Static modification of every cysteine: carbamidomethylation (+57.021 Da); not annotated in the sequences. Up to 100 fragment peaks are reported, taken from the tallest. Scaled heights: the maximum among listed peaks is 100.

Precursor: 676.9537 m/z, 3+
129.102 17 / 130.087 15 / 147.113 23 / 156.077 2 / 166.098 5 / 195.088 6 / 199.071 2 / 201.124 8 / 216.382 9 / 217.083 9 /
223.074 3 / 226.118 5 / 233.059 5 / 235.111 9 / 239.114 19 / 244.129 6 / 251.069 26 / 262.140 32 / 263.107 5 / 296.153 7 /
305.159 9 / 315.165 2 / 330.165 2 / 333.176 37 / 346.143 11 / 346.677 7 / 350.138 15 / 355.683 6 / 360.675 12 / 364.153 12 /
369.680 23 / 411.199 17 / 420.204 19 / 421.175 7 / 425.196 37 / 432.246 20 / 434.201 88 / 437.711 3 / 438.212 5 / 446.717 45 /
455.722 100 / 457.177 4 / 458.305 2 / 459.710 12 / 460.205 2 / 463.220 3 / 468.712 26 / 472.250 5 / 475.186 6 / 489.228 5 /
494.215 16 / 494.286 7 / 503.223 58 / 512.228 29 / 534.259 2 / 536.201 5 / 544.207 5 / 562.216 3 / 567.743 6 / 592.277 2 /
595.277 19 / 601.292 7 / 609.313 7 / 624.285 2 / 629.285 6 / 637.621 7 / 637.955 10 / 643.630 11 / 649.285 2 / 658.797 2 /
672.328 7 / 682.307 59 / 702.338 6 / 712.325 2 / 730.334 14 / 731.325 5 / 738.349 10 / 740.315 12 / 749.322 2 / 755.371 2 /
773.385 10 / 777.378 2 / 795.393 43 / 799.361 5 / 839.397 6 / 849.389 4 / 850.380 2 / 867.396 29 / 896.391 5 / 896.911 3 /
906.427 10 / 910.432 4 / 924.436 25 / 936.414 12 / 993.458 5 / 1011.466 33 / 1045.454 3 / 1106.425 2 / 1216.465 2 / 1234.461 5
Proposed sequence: FHTVDEECSELSM(diox)VADK, fairly high, 90%
Molecular formula: C83H129N21O34S2 | Mass error: -2.9 ppm | Cleavages seen: 9 of 16 | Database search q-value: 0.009 | From protein: Major urinary protein 14 (Mup14, B8JI96) | Protein positions: 45-61 | Precursor neutral mass: 2027.839 Da
Fragment ions: {"y1-H2O": 129.102, "y1-NH3": 130.087, "y1": 147.113, "y2-H2O": 244.129, "y2": 262.140, "y3-H2O": 315.165, "internal SEL": 330.165, "y3": 333.176, "internal LSM(diox)-H2O": 346.143, "internal SM(diox)V": 350.138, "internal LSM(diox)": 364.153, "internal SM(diox)VA": 421.175, "y4": 432.246, "internal LSM(diox)V": 463.220, "b9-H2O^2+": 544.207, "y5": 595.277, "y6": 682.307, "y7-H2O": 777.378, "y7": 795.393, "y8-H2O": 906.427, "y8": 924.436, "y9-H2O": 993.458, "y9": 1011.466, "b10-H2O": 1216.465, "b10": 1234.461}

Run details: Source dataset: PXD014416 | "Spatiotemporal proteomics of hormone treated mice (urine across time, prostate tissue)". The sample under study is from Mus musculus. Enzyme: trypsin. Run on Q Exactive, fragmented with HCD.